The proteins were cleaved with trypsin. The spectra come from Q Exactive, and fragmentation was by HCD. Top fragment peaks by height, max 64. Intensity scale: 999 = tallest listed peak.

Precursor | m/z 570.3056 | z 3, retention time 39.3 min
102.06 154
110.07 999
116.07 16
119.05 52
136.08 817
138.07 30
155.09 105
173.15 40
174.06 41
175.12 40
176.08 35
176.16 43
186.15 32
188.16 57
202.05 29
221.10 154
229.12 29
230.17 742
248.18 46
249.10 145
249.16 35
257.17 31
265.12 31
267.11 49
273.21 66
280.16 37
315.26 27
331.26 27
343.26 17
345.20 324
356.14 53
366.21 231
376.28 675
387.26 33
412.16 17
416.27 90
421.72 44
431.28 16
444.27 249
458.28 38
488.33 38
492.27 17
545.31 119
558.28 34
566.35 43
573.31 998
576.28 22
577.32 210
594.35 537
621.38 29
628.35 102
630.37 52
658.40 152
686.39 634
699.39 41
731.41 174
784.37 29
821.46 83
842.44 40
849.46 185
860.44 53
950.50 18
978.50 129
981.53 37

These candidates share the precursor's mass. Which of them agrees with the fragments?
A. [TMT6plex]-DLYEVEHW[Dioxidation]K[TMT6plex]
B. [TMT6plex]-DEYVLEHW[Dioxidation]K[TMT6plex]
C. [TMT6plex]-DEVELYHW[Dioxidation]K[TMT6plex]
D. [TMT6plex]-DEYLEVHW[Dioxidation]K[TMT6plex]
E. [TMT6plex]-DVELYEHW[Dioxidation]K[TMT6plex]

E, i.e. [TMT6plex]-DVELYEHW[Dioxidation]K[TMT6plex]. Matched b and y ions stand at 10 for A, 9 for B, 8 for C, 7 for D and 12 for E.

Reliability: 90%
Peak labels: 376.28 [y1 +K[TMT6plex]], 594.35 [y2 +W[Dioxidation]], 731.41 [y3 +H], 366.21 [y3++], 860.44 [y4 +E], 345.20 [b1 +[TMT6plex]-D], 444.27 [b2 +V], 573.31 [b3 +E], 686.39 [b4 +L], 849.46 [b5 +Y], 978.50 [b6 +E], 558.28 [b7++ +H], 577.32 [y2-NH3], 842.44 [y4-H2O], 421.72 [y4-H2O++], 416.27 [a2], 545.31 [a3], 658.40 [a4], 821.46 [a5], 950.50 [a6], 229.12 [int VE], 249.10 [int EH-H2O], 267.11 [int EH], 356.14 [int HW[Dioxidation]], 102.06 [Imm-E], 110.07 [Imm-H], 136.08 [Imm-Y], 230.17 [whole tag]